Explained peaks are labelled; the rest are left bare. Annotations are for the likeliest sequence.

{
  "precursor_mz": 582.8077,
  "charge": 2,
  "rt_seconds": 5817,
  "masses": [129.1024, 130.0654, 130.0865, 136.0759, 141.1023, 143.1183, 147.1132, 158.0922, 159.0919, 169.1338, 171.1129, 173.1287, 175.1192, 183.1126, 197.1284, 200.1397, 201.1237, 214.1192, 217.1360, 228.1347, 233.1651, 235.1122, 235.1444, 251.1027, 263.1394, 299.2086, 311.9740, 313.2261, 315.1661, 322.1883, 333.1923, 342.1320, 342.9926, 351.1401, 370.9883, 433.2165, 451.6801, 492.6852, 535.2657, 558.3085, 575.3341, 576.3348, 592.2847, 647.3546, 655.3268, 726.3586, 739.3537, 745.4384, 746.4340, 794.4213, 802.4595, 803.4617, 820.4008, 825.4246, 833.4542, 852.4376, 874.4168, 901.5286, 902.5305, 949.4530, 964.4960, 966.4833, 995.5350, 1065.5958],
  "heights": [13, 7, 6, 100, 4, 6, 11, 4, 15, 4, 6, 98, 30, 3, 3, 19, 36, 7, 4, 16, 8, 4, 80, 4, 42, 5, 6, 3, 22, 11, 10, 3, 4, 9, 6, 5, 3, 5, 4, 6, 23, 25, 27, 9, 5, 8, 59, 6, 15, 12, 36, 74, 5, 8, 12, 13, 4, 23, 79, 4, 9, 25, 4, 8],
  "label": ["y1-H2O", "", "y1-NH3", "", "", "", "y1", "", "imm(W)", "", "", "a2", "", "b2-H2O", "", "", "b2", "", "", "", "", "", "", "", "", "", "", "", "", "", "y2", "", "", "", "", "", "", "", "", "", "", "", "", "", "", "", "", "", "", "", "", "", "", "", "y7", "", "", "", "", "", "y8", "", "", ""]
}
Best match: SLMSSLNVWK
Reliability: 99%
Modifications: none | Calculated mass: 1163.6009 Da | Precursor mass error: -0.0 ppm | Matched intensity: 19% | From protein: Ubiquinone biosynthesis monooxygenase COQ6, mitochondrial (coq6, A0A8R2G905) | Location: 99-108 | Organism: Bombyx mori | Measured neutral mass: 1163.601 Da | Order taken from the database: S1-L2, S4-V8
Probable co-eluting peptide: SLNIFGSSWR, charge 2, m/z 583.80; its peaks: 175.12 (y1) | 315.17 (b3) | 535.27 (y4) | 592.28 (y5) | 739.35 (y6) | 852.44 (y7) | 966.48 (y8)

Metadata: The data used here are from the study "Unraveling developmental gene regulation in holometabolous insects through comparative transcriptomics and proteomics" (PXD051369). The sample derives from Bombyx mori. Sample details: material: whole animal; time: egg, freshly laid (white); stage: egg. Digestion of the proteins employed trypsin. Tandem mass spectra were obtained on Orbitrap Exploris 480 by means of HCD fragmentation.